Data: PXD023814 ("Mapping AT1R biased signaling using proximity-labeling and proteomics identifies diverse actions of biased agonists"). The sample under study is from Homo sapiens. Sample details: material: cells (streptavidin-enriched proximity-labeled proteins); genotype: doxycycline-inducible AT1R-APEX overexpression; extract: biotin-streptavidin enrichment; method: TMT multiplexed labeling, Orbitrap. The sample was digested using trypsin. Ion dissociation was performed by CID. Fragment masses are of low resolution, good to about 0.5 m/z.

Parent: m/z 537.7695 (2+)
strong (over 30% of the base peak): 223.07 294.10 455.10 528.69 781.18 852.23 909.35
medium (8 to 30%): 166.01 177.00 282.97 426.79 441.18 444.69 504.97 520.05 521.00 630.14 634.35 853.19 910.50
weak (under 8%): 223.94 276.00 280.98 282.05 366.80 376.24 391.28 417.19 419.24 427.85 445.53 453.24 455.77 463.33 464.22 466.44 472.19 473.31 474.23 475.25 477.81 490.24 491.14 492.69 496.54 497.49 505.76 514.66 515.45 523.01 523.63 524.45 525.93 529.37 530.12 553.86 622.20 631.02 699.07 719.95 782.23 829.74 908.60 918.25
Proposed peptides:
1. (tmt)-MC(cam)LFAGF - 98%
Formula: C47[13C]4H76N9[15N]O11S2
Calculated mass: 1073.5241 Da
Matched intensity: 64%
Species: Homo sapiens
Measured neutral mass: 1073.524 Da
Peak assignments: y1 at 166.01; y2 at 223.07; y3 at 294.10; y4 at 441.18; b2 at 521.00; b3 at 634.35; b4 at 781.18; b5 at 852.23; b6 at 909.35; y3-H2O at 276.00; p-H2O^2 at 528.69; b4 M+1 at 782.23; b5 M+1 at 853.19; b6 M+1 at 910.50